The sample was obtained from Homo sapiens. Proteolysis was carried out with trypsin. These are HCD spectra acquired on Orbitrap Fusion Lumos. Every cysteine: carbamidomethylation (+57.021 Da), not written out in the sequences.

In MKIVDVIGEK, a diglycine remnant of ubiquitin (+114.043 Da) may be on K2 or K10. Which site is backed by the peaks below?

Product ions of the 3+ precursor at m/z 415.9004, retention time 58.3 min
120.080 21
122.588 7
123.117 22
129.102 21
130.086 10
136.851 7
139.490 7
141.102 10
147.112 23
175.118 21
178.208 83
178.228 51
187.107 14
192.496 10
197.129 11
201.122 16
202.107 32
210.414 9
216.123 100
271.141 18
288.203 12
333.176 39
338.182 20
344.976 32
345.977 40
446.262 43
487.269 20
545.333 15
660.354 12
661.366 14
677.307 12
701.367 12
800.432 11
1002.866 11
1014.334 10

Compatible with y_1+ at 147.112, y_3+ at 333.176 and y_4+ at 446.262: K2. Not compatible: K10. So it is K2: MK(gg)IVDVIGEK.

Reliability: 99%
Fragment annotation:
147.112	y_1+
333.176	y_3+
446.262	y_4+
545.333	y_5+
660.354	y_6+
487.269	b_3+
701.367	b_5+
800.432	b_6+
129.102	y_1-H2O+
130.086	y_1-NH3+